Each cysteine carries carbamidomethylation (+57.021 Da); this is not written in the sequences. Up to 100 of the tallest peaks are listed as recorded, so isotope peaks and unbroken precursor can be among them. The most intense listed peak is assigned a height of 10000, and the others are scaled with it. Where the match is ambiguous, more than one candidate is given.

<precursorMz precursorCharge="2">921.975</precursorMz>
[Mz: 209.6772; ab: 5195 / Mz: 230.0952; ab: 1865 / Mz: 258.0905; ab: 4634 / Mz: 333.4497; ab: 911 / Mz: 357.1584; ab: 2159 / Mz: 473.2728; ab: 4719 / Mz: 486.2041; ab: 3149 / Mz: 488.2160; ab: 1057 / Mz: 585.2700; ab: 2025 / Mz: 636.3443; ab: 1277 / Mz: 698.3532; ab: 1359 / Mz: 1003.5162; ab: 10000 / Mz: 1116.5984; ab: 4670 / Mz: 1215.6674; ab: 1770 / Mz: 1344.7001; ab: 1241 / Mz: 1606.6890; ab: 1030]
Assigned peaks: 230.0952 int(PC-CO); 258.0905 int(PC); 357.1584 int(PCV); 473.2728 y4; 488.2160 int(CVEV); 585.2700 int(PCVEV); 636.3443 y5; 698.3532 int(PCVEVL); 1003.5162 y9; 1116.5984 y10; 1215.6674 y11; 1344.7001 y12
Rank 1: AAPCVEVLPNGVYPQTK - 0.90
Mods: only the fixed ones; Theoretical neutral mass: 1841.9346 Da; Bonds covered: 6 of 16; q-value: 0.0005; Protein: N-acetyl-gamma-glutamyl-phosphate reductase (argC, B1XIA1)

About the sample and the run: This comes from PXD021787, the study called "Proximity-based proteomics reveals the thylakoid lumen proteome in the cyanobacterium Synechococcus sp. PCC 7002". The study's record names Synechococcus sp. and Picosynechococcus sp. PCC 7002. Recorded for this sample: strain: PCC 7002; material: cells; medium: A+ medium, 37 °C, continuous light; treatment: biotin-phenol 2.5 mM 30 min then H2O2 10 mM 1 min (APEX2 labelling); extract: streptavidin enrichment of biotinylated proteins, on-bead trypsin digest. The digest was prepared with trypsin. Which instrument? Q Exactive HF-X. The software merged each recognised isotope cluster into one peak at charge 1.